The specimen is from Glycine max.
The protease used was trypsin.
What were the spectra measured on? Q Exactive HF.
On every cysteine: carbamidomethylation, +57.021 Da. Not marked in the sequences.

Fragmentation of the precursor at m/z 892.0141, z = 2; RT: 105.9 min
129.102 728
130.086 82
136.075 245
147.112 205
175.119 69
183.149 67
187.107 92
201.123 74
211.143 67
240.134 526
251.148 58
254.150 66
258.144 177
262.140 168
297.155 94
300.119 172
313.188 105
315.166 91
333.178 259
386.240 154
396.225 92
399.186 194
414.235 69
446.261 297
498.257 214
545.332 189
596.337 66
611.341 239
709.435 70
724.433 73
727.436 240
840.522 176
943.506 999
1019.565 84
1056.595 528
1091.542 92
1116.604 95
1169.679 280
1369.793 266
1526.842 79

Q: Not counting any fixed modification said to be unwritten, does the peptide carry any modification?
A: Negative.

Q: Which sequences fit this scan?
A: EKGVSLLLPSDVVIADK (confidence 0.99)

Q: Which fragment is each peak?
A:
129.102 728 y_1-18
130.086 82 y_1-17
136.075 245 unassigned
147.112 205 y_1
175.119 69 unassigned
183.149 67 internal-LP-28
187.107 92 internal-VS
201.123 74 internal-SL
211.143 67 internal-LP
240.134 526 b_2-18
251.148 58 unassigned
254.150 66 unassigned
258.144 177 b_2
262.140 168 y_2
297.155 94 b_3-18
300.119 172 internal-PSD
313.188 105 unassigned
315.166 91 b_3
333.178 259 y_3
386.240 154 a_4
396.225 92 b_4-18
399.186 194 internal-PSDV
414.235 69 b_4
446.261 297 y_4
498.257 214 internal-PSDVV
545.332 189 y_5
596.337 66 b_6-18
611.341 239 b_12-17(2+)
709.435 70 unassigned
724.433 73 unassigned
727.436 240 b_7
840.522 176 b_8
943.506 999 y_9
1019.565 84 unassigned
1056.595 528 y_10
1091.542 92 unassigned
1116.604 95 unassigned
1169.679 280 y_11
1369.793 266 y_13
1526.842 79 unassigned

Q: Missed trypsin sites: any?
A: The count is 1, after K2.